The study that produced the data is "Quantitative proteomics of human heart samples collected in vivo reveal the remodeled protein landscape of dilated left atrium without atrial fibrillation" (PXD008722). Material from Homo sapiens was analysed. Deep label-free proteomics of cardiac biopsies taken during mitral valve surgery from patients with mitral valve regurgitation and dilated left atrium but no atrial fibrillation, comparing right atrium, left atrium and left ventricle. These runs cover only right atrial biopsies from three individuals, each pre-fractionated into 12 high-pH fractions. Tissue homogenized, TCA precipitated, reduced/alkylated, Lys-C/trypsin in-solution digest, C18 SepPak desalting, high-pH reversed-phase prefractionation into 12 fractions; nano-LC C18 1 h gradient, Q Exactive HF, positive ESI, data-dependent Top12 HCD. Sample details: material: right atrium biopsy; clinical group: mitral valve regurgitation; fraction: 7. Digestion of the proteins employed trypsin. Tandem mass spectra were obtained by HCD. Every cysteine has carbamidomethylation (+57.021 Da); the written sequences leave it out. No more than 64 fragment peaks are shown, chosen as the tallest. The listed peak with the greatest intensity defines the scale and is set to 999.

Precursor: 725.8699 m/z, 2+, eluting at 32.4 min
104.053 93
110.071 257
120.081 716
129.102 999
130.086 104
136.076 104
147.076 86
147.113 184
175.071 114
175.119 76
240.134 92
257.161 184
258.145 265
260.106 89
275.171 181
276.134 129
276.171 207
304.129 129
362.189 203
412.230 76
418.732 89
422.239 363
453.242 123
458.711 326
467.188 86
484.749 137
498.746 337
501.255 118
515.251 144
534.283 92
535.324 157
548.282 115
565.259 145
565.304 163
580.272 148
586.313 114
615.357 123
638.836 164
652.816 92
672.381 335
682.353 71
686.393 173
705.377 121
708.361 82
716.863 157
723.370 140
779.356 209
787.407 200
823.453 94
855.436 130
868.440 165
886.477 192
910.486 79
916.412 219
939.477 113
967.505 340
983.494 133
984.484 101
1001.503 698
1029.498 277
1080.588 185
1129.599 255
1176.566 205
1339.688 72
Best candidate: SSFKDVDHLFQK, very high
Chemical formula: C66H99N17O20; Theoretical neutral mass: 1449.7252 Da; Precursor mass error: +0.0 ppm; Matched intensity: 71%; Cleavages seen: 11 of 11; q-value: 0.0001; Taxon: Homo sapiens; Measured neutral mass: 1449.725 Da; Order taken from the database: none
Labelled peaks: 110.071 -> imm. H, 120.081 -> imm. F, 129.102 -> y1-18, 130.086 -> y1-17, 147.076 -> a2, 147.113 -> y1, 175.071 -> b2, 257.161 -> y2-18, 258.145 -> y2-17, 275.171 -> y2, 276.134 -> int(FQ), 276.171 -> int(FK), 304.129 -> b3-18, 422.239 -> y3, 458.711 -> b8^2, 467.188 -> int(DVDH), 501.255 -> y8^2, 515.251 -> b9^2, 535.324 -> y4, 565.259 -> b5, 565.304 -> y9^2, 580.272 -> b10-17^2, 638.836 -> y10^2, 652.816 -> b11^2, 672.381 -> y5, 682.353 -> y11^2, 716.863 -> parent-18^2, 779.356 -> b7, 787.407 -> y6, 886.477 -> y7, 916.412 -> b8, 983.494 -> y8-18, 984.484 -> y8-17, 1001.503 -> y8, 1029.498 -> b9, 1129.599 -> y9, 1176.566 -> b10